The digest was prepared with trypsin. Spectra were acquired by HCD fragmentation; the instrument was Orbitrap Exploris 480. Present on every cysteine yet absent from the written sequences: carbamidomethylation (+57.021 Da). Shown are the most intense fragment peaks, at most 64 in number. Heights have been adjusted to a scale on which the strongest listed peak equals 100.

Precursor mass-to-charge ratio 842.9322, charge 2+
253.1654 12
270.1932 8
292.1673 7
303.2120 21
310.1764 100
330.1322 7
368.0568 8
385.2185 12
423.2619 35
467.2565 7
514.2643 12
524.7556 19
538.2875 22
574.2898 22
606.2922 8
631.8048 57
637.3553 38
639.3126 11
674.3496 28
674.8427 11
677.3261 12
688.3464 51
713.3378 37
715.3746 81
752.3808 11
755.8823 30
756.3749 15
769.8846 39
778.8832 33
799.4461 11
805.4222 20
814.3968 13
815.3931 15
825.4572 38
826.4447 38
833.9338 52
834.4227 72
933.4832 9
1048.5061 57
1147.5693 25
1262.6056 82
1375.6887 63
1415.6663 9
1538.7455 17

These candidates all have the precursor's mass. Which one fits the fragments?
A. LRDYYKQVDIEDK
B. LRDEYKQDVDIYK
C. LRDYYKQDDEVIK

B - LRDEYKQDVDIYK.

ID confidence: confident
Marked peaks: 310.1764: y2+, 1262.6056: b10+, 834.4227: prec-NH3++, 1375.6887: b11+, 631.8048: b10++, 1048.5061: b8+, 833.9338: prec-H2O++, 688.3464: b11++, 769.8846: b12++, 637.3553: y5+, 423.2619: y3+, 1147.5693: b9+, 538.2875: y4+, 574.2898: b9++, 805.4222: b6+, 524.7556: b8++, 1538.7455: b12+, 677.3261: b5+, 385.2185: b3+, 514.2643: b4+, 253.1654: b2-NH3+, 752.3808: y6+, 1415.6663: y11+, 933.4832: b7+, 270.1932: b2+, 330.1322: internal-DVD, 292.1673: y2-H2O+